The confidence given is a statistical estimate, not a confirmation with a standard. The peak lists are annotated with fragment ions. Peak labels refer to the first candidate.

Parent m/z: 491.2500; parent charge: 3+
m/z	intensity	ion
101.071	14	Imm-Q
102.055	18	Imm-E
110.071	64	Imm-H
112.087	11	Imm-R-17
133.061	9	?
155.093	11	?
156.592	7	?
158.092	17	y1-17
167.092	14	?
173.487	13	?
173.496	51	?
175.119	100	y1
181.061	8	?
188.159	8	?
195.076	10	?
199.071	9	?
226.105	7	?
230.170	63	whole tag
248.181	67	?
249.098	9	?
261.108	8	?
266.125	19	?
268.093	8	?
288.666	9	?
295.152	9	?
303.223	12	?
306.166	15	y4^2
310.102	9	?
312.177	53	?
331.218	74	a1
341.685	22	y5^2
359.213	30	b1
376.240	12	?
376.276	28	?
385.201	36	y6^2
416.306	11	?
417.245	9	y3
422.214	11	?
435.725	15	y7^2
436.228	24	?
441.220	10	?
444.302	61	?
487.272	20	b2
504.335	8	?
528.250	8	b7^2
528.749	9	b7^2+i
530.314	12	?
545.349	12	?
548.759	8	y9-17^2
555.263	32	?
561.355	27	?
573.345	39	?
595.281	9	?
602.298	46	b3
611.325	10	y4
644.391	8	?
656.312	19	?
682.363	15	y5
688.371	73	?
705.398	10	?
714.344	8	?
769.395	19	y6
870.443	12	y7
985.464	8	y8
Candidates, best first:
- [TMT6plex]-EQDTSAH[Carbamidomethyl]LER (confidence 90%)
Formula: C57[13C]4H99N18[15N]O23
Mass error: +1.1 ppm
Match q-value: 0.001
Neutral mass: 1470.728 Da

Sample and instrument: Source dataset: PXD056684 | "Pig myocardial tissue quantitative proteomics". Species: Sus scrofa domesticus. Conditions of this sample: strain: Large White; material: myocardial tissue. Protease: trypsin. Tandem mass spectra were obtained on Orbitrap Fusion by means of HCD fragmentation.